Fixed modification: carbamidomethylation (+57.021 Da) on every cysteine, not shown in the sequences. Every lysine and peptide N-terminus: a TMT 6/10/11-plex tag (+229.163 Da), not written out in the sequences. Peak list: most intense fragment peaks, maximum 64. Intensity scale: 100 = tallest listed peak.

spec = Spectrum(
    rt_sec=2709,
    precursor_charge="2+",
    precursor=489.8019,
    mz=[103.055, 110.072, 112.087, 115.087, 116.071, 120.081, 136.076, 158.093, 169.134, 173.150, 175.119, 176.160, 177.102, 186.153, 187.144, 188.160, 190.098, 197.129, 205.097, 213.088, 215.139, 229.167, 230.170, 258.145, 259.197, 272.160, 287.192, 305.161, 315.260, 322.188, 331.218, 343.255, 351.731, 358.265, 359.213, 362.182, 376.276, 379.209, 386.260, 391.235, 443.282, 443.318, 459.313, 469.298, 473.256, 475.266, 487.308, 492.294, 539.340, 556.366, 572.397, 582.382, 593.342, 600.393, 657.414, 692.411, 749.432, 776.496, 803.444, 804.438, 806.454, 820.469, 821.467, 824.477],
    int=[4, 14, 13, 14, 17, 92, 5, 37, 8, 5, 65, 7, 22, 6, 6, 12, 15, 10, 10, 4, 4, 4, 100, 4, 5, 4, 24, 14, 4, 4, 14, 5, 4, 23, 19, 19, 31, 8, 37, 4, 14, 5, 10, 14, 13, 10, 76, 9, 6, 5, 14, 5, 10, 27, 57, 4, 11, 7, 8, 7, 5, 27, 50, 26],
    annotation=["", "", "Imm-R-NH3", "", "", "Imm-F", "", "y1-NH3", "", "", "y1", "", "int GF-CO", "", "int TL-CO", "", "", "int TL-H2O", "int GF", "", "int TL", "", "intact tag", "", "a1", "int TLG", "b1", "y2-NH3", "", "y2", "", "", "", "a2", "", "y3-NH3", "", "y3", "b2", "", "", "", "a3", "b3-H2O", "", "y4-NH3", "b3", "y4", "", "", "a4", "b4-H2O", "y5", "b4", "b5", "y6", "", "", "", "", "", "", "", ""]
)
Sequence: GVTLGFR (confidence 0.99)
Modified residues: only the fixed ones; Chemical formula: C42[13C]4H76N11[15N]O11; Monoisotopic mass: 977.5861 Da; Error: +3.2 ppm; Backbone bonds with an ion: 6 of 6; From protein: Large ribosomal subunit protein uL6 (Rpl9, P51410); Protein positions: 83-89; Neutral mass: 977.589 Da; Order taken from the database: none

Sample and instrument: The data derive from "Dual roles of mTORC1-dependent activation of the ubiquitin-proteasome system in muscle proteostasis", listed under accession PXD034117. Sample: Mus musculus. Conditions of this sample: material: skeletal muscle. The digest was prepared with trypsin. The measurements were made on Q Exactive HF.